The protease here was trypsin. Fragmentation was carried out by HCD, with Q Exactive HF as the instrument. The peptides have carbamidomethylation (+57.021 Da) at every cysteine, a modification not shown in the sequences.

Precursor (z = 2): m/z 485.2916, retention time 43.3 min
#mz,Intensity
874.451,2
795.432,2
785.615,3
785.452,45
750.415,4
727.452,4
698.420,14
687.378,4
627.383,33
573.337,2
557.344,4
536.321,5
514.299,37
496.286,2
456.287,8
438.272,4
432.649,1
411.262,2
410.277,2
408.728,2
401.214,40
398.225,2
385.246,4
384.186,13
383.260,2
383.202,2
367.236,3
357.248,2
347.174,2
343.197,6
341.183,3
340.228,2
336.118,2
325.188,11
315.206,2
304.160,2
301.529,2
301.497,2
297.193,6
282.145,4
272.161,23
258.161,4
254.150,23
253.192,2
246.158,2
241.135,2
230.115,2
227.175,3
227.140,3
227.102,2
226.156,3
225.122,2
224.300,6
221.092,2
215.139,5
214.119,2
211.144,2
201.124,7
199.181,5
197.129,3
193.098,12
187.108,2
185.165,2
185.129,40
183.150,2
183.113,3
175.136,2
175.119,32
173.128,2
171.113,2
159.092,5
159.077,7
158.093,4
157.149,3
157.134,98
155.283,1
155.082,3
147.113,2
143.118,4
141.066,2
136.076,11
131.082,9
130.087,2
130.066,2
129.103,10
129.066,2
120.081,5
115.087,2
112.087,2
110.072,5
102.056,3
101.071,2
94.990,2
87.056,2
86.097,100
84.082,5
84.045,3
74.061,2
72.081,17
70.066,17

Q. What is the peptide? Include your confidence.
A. ALSALLPER
Confidence in the match: 99%
Close rivals: none in contention

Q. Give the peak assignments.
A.
- 175.119: y1
- 304.160: y2
- 401.214: y3
- 514.299: y4
- 627.383: y5
- 698.420: y6
- 785.452: y7
- 185.129: b2
- 272.161: b3
- 343.197: b4
- 158.093: y1-NH3
- 383.202: y3-H2O
- 384.186: y3-NH3
- 496.286: y4-H2O
- 254.150: b3-H2O
- 325.188: b4-H2O
- 438.272: b5-H2O
- 157.134: a2
- 131.082: int. SA-CO
- 141.066: int. SA-H2O
- 159.077: int. SA
- 173.128: int. LS-CO
- 183.113: int. LS-H2O
- 183.150: int. LP-CO
- 199.181: int. LL-CO
- 201.124: int. LS
- 211.144: int. LP
- 227.102: int. PE
- 227.175: int. LL
- 385.246: int. LSAL
- 70.066: immonium P
- 84.045: immonium E-H2O
- 86.097: immonium L/I
- 102.056: immonium E
- 112.087: immonium R-NH3